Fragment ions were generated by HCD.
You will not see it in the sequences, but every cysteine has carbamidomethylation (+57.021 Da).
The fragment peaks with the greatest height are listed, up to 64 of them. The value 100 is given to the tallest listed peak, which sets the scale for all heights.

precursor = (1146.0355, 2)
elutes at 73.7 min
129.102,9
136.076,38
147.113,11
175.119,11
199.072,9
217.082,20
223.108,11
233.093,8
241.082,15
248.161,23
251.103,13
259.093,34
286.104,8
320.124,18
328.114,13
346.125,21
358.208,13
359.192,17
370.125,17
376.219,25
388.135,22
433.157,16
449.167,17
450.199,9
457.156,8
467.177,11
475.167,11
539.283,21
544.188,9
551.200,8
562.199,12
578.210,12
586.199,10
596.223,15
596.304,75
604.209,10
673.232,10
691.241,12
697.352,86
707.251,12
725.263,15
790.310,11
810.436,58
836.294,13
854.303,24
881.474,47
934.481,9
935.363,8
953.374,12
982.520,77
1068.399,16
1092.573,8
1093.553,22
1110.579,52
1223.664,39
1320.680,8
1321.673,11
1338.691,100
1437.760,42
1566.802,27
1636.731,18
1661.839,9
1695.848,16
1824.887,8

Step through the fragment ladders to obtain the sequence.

Precursor record: m/z 1146.0355 | charge 2+ | neutral mass 2290.056 Da.

y series, read from the C-terminus, starting from water plus a proton (19.018):
y1 147.113: +128.095 = K
y2 248.161: +101.048 = T
y3 376.219: +128.058 = Q
y4 539.283: +163.064 = Y
y5 596.304: +57.021 = G
y6 697.352: +101.048 = T
y7 810.436: +113.084 = L/I
y8 881.474: +71.038 = A
y9 982.520: +101.046 = T
y10 1110.579: +128.059 = Q
y11 1223.664: +113.085 = L/I
y12 1338.691: +115.027 = D
y13 1437.760: +99.069 = V
y14 1566.802: +129.042 = E
y15 1695.848: +129.046 = E
y16 1824.887: +129.039 = E
The gap from the last y ion to the whole peptide (MH+) is 466.18, which corresponds to unidentified residues

Here is the b series, read from the N-terminus and starting from a proton (1.007):
b2 251.103: +250.096 = a gap, perhaps S + Y
b4 467.177: +216.074 = a gap, perhaps D + T, or E + S
b5 596.223: +129.046 = E
b6 725.263: +129.040 = E
b7 854.303: +129.040 = E
b8 953.374: +99.071 = V
b9 1068.399: +115.025 = D

So far the sequence reads [250.096 Da][216.074 Da]EEEVDLQTALTGYQTK, with masses in place of the unread parts. L is written for L/I.

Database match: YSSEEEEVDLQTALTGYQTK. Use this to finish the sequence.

YS weighs 250.095, for the gap of 250.096.
SE weighs 216.075, for the gap of 216.074.
Calculated mass 2290.049 Da; observed 2290.056 Da.

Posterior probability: 99%
Peak assignments:
- 147.113: y1
- 248.161: y2
- 376.219: y3
- 539.283: y4
- 596.304: y5
- 697.352: y6
- 810.436: y7
- 881.474: y8
- 982.520: y9
- 1110.579: y10
- 1223.664: y11
- 1338.691: y12
- 1437.760: y13
- 1566.802: y14
- 1695.848: y15
- 1824.887: y16
- 251.103: b2
- 467.177: b4
- 596.223: b5
- 725.263: b6
- 854.303: b7
- 953.374: b8
- 1068.399: b9
- 129.102: y1-H2O
- 358.208: y3-H2O
- 359.192: y3-NH3
- 1092.573: y10-H2O
- 1093.553: y10-NH3
- 1320.680: y12-H2O
- 1321.673: y12-NH3
- 233.093: b2-H2O
- 320.124: b3-H2O
- 449.167: b4-H2O
- 578.210: b5-H2O
- 707.251: b6-H2O
- 836.294: b7-H2O
- 935.363: b8-H2O
- 223.108: a2
- 199.072: int. SE-H2O
- 217.082: int. SE
- 241.082: int. EE-H2O
- 259.093: int. EE
- 328.114: int. SEE-H2O
- 346.125: int. SEE
- 370.125: int. EEE-H2O
- 388.135: int. EEE
- 433.157: int. SSEE
- 450.199: int. TGYQ
- 475.167: int. SEEE
- 136.076: Y immonium